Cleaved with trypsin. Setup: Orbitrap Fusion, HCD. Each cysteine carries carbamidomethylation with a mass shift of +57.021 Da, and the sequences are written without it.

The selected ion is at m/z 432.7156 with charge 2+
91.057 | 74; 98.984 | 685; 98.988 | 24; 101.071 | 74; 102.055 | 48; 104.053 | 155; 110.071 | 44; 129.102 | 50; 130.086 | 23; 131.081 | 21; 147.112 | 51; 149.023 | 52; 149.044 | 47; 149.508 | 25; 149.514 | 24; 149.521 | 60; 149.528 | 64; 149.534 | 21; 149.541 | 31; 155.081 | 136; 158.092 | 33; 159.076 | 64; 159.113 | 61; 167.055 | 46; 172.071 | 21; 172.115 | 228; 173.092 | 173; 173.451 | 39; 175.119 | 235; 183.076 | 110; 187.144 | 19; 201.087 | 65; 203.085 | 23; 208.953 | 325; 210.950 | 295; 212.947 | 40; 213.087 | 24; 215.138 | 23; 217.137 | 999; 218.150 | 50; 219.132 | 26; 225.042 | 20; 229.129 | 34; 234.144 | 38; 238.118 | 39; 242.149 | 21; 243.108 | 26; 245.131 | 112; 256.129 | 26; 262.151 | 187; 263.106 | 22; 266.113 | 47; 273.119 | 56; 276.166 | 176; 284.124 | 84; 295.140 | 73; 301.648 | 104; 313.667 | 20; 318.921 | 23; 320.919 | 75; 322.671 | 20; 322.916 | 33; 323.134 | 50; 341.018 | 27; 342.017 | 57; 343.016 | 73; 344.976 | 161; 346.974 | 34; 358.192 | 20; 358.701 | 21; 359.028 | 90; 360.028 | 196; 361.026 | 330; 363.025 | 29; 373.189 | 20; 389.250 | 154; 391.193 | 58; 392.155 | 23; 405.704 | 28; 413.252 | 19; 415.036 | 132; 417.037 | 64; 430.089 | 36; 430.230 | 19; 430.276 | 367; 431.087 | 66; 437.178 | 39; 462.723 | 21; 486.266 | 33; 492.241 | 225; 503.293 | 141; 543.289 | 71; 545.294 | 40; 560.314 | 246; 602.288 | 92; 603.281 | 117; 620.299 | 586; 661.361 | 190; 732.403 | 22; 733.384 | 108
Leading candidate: MIQTESR
Reliability: very strong, 99%
Other contenders: none in contention
Mods: none; Error: -0.5 ppm; Bond coverage: 6 of 6; Neutral mass: 863.417 Da; Stretches of unproven order: none
Ion assignments: {"101.071": "imm. Q", "102.055": "imm. E", "104.053": "imm. M", "158.092": "y1-NH3", "175.119": "y1", "217.137": "a2", "245.131": "b2", "262.151": "y2", "301.648": "y5-H2O++", "358.192": "y6-H2O++", "373.189": "b3", "391.193": "y3", "492.241": "y4", "602.288": "y5-H2O", "603.281": "b5", "620.299": "y5", "733.384": "y6"}